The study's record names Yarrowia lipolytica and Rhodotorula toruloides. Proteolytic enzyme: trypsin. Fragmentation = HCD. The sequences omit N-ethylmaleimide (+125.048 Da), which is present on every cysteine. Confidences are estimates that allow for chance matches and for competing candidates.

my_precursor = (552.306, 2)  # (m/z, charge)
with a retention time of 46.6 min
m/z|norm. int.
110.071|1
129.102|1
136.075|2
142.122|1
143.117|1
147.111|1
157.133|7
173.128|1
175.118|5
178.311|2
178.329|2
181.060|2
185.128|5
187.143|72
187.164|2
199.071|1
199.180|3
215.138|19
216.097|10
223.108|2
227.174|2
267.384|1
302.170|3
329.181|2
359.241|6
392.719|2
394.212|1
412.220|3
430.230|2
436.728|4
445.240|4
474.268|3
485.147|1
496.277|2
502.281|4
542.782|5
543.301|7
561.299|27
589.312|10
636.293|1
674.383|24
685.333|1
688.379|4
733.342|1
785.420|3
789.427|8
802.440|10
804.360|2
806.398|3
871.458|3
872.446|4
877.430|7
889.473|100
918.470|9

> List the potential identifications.
TISQISDAIR
How sure: 99%

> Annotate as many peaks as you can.
int(AI-CO) (157.13), y1 (175.12), int(AI) (185.13), a2 (187.14), b2 (215.14), int(SQ) (216.10), b3 (302.17), y6-NH3++ (329.18), y3 (359.24), y7-H2O++ (392.72), b4-H2O (412.22), b4 (430.23), y8-NH3++ (436.73), y8++ (445.24), y4 (474.27), precursor-H2O++ (543.30), y5 (561.30), y6 (674.38), y7-NH3 (785.42), y7 (802.44), y8-H2O (871.46), y8-NH3 (872.45), y8 (889.47)

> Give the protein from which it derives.
T-complex protein 1 subunit zeta (AAT19DRAFT_10046, A0A2T0A1R3, Rhodotorula toruloides), residues 411 to 420 (other genes whose proteins hold it: 3).

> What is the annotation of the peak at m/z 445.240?
m/z 445.240 = y8++; the last 8 residues (SQISDAIR), charge 2+.

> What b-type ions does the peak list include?
b2, b3 and b4.